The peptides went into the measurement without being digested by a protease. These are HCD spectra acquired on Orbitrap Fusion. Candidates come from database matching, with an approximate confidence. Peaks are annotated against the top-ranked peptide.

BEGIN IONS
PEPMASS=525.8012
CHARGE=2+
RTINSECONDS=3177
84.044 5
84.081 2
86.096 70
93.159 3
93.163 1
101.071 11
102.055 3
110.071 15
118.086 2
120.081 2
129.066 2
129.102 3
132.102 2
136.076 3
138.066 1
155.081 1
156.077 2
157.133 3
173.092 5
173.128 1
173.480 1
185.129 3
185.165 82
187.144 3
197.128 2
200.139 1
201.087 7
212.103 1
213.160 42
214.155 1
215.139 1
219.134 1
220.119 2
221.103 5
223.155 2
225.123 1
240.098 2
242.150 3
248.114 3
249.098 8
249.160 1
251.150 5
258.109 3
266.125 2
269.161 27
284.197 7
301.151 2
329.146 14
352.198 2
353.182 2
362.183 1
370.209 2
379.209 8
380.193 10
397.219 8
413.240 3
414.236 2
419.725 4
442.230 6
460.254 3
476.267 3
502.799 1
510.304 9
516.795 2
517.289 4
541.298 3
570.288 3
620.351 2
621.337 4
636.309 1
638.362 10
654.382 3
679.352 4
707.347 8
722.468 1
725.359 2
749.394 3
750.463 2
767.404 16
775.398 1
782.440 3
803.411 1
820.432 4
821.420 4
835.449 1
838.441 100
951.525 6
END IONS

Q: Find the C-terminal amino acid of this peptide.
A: That is leucine or isoleucine (L/I).

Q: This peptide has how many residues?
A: 9 residues.

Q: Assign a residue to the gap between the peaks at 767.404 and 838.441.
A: The residue mass of alanine (A) is 71.037, which matches the gap of 71.037.

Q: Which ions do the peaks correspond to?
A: 132.102 y1 +L | 269.161 y2 +H | 397.219 y3 +Q | 510.304 y4 +I | 638.362 y5 +Q | 767.404 y6 +E | 838.441 y7 +A | 419.725 y7^2 | 951.525 y8 +I | 476.267 y8^2 | 213.160 b2 +VI | 284.197 b3 +A | 413.240 b4 +E | 541.298 b5 +Q | 654.382 b6 +I | 782.440 b7 +Q | 460.254 b8^2 +H | 251.150 y2-H2O | 379.209 y3-H2O | 380.193 y3-NH3 | 621.337 y5-NH3 | 749.394 y6-H2O | 820.432 y7-H2O | 821.420 y7-NH3 | 185.165 a2 | 516.795 precursor-H2O^2 | 517.289 precursor-NH3^2 | 157.133 int. IA-CO | 173.092 int. AE-CO | 185.129 int. IA | 201.087 int. AE | 214.155 int. QI-CO | 240.098 int. EQ-H2O | 242.150 int. QI | 258.109 int. EQ | 266.125 int. QH | 329.146 int. AEQ | 370.209 int. QIQ | 442.230 int. IAEQ | 84.044 imm. E-H2O | 86.096 imm. L/I | 101.071 imm. Q | 102.055 imm. E | 110.071 imm. H

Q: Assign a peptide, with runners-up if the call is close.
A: VIAEQIQHL [99%]

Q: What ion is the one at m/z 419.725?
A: mz=419.725; ion=y7^2; description=the last 7 residues (AEQIQHL), charge 2+

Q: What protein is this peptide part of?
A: Uncharacterized protein C1orf50 (C1orf50, Q9BV19), residues 80 to 88.

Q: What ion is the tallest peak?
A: The peak at m/z 838.441 is y7: the last 7 residues (AEQIQHL), charge 1+.